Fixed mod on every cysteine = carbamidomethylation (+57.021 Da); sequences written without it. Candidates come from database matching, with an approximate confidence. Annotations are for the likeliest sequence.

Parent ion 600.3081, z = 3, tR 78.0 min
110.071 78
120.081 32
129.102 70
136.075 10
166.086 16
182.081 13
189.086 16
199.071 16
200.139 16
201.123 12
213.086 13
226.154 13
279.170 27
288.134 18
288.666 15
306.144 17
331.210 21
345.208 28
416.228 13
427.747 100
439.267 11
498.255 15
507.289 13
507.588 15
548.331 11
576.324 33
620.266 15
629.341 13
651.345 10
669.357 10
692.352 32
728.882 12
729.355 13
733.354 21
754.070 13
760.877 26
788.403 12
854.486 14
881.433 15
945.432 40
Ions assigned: 110.071 imm(H), 120.081 imm(F), 166.086 y1, 189.086 a2, 199.071 b2-18, 200.139 internal-AK, 213.086 internal-PD, 226.154 internal-PK, 279.170 y2, 416.228 y3, 427.747 y7^2, 439.267 internal-PKNV, 576.324 internal-PKNVH, 620.266 b6, 629.341 y5, 651.345 internal-PDPKNV, 669.357 b7-64, 692.352 b13^2, 733.354 b7, 760.877 b14^2, 854.486 y7, 881.433 b9-64, 945.432 b9
Ranked matches:
  DTAKGM[+15.9949]LPDPKNVHIF, 90%
PTMs: oxidation on M6 | Formula: C80H127N21O24S | Intensity explained: 65% | Protein: ADP/ATP translocase 1 (SLC25A4, P12235) | Position in protein: 196-211 | Species: Homo sapiens

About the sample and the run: Sample from Homo sapiens. Conditions of this sample: material: prefrontal cortex, sarkosyl-insoluble filament extract; clinical group: FTLD-TDP type C; extract: sarkosyl-insoluble, chymotrypsin digest; fraction: 4. The digestion used chymotrypsin. Fragmentation by HCD; spectra measured on Q Exactive Plus.